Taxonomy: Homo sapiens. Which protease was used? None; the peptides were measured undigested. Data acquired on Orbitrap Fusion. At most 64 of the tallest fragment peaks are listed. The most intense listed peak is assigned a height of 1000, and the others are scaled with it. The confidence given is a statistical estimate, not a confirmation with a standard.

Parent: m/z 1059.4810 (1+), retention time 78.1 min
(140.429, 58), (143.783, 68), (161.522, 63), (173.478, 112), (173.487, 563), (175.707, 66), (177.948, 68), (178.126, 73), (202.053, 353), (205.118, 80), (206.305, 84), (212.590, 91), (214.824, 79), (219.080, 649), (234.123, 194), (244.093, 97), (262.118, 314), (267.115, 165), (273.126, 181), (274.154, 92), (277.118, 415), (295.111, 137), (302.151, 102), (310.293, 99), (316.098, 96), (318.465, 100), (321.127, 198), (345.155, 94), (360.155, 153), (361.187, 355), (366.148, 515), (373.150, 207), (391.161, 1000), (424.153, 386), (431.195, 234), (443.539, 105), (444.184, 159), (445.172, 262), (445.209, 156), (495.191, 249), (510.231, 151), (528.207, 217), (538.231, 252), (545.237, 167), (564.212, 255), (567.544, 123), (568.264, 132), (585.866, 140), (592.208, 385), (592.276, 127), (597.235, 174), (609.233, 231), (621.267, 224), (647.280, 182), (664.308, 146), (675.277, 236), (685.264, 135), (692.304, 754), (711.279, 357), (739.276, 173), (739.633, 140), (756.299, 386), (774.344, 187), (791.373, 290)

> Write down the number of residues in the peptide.
9 residues in total.

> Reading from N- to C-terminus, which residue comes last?
Valine (V)

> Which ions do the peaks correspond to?
ion	m/z
y(2)	205.118
b(2)	219.080
b(3)	366.148
b(4)	495.191
b(5)	609.233
b(6)	756.299
b(3)-CH4SO	302.151
b(4)-CH4SO	431.195
b(5)-CH4SO	545.237
b(5)-NH3	592.208
b(6)-CH4SO	692.304
b(6)-NH3	739.276
b(7)-CH4SO	791.373

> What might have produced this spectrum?
AM(ox)FENFVSV
Certainty: 99%

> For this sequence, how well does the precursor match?
The error is -0.5 ppm relative to the theoretical m/z of 1059.4816.

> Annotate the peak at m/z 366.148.
Identity of m/z 366.148: b(3) - the first 3 residues (AMF), charge 1+.

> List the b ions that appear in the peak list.
b2, b3, b4, b5 and b6.